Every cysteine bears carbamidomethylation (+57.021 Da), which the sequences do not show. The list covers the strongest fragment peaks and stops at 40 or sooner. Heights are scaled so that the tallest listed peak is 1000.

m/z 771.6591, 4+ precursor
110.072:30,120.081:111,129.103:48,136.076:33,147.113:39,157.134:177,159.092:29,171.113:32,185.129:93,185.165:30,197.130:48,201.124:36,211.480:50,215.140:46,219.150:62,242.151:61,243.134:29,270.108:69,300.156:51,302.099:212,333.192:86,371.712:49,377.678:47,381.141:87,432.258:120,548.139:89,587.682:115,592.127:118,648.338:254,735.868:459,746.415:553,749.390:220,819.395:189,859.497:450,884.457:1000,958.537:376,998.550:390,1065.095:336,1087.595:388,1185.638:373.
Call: ALEGTELNGASLHDLAEKFEVISLNVWK
P(correct): 90%
Theoretical neutral mass: 3082.5975 Da; Precursor mass error: +3.2 ppm; Matched intensity: 36%; Bond coverage: 8 of 27; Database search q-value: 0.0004; Protein match: Putative transmembrane protein (BN1205_045810, B9QFL1); Residues: 161-188; Taxon: Toxoplasma gondii
What each peak is: y1 (147.11), y2 (333.19), y3 (432.26), y6 (746.42), y7 (859.50), y9 (1087.60), y21 2+ (1185.64), b2 (185.13), y1-H2O (129.10), a2 (157.13), int LEG (300.16), immonium H (110.07), immonium F (120.08), immonium W (159.09)

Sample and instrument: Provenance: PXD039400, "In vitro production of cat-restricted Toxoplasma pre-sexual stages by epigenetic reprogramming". The study's record names Homo sapiens and Toxoplasma gondii RH. Experimental condition: strain: RH AP2XII-1 mAID / AP2XI-2 mAID; material: infected human foreskin fibroblast cells; genotype: AP2XII-1 and AP2XI-2 conditional double knockdown (auxin-inducible degron); treatment: indole-3-acetic acid (AP2 depletion); time: 48 h; medium: DMEM with 10% fetal bovine serum. Digest: trypsin. Recorded on Q Exactive HF.